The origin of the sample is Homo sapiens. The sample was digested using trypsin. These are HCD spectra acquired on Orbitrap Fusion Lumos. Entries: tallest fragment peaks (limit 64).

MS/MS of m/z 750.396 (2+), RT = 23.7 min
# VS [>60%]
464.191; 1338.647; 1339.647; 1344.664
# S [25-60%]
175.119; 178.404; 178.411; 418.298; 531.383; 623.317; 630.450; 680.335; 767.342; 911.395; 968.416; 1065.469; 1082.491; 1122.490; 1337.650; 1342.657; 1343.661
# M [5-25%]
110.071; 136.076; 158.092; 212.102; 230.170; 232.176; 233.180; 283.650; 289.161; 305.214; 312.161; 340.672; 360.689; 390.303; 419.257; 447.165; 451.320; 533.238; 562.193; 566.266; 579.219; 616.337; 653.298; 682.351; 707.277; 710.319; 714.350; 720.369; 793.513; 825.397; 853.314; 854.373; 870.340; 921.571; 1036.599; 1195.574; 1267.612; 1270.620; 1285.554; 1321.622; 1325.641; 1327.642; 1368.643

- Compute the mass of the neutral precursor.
  Multiplying (m/z − 1.00728) by 2 gives a neutral mass of 1498.777 Da.

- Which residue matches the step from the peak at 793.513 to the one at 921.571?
  The residue mass of glutamine (Q) is 128.059, which matches the gap of 128.058.

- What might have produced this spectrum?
  (+304.21)-LIVYQDC(+57.02)ER
Match confidence: 99%

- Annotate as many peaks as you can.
  - imm(Y), 136.08
- y1-NH3, 158.09
- y1, 175.12
- intact tag, 305.21
- a1, 390.30
- b1, 418.30
- y3-NH3, 447.17
- y3, 464.19
- b2, 531.38
- y8-NH3^2, 533.24
- y4-NH3, 562.19
- y4, 579.22
- b3, 630.45
- y5, 707.28
- b4, 793.51
- y6-NH3, 853.31
- y6, 870.34
- b5, 921.57
- b6, 1036.60
- y8-NH3, 1065.47
- y8, 1082.49

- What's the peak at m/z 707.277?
  The annotation at m/z 707.277 is y5, which stands for the last 5 residues (QDCER), charge 1+.

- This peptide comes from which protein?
  Folliculin-interacting protein 1 (FNIP1, Q8TF40), residues 44 to 52.

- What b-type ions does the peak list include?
  b1, b2, b3, b4, b5 and b6.